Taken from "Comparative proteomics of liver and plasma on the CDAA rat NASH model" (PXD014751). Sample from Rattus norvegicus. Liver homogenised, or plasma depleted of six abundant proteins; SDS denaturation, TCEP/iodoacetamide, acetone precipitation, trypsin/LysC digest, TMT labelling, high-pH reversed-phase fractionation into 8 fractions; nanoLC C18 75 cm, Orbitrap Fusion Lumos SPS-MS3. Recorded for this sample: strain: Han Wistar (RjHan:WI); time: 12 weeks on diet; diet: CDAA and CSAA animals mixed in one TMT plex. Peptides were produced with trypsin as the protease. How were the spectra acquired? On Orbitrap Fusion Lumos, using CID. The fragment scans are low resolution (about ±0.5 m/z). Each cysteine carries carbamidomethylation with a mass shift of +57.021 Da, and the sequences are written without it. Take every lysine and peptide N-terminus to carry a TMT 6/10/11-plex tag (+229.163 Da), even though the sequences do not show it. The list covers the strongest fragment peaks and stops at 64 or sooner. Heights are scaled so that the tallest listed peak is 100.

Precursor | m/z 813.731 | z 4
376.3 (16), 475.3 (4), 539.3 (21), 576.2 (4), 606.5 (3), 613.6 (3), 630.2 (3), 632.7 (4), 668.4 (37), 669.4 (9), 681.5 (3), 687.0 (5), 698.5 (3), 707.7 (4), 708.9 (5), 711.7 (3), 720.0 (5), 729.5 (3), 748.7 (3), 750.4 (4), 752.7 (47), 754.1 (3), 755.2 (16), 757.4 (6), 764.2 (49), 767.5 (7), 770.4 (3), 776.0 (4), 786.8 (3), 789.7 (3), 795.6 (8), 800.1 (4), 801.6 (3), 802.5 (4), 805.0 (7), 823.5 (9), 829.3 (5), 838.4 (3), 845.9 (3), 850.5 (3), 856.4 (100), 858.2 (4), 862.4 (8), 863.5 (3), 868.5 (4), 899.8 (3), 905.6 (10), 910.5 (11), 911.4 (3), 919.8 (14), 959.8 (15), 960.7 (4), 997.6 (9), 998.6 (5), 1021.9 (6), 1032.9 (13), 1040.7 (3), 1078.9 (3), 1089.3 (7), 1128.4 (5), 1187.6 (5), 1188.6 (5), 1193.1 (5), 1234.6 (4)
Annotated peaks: b10++ or y11++ (764.2); y3 (668.4); y2 (539.3); y1 (376.3); b13++ (919.8); b13-H2O++ (910.5); y3 isotope (669.4); y6 (997.6); b3-H2O (795.6); y4 (767.5); b15++ (1021.9); y6 isotope (998.6); y5 (868.5); y4-NH3 (750.4); y5-H2O (850.5)
Peptide call: LKLGEIVTTIPTIGFNVETVEYK
Confidence in the match: 0.99
Calculated mass: 3250.9037 Da; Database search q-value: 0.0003; Precursor neutral mass: 3250.895 Da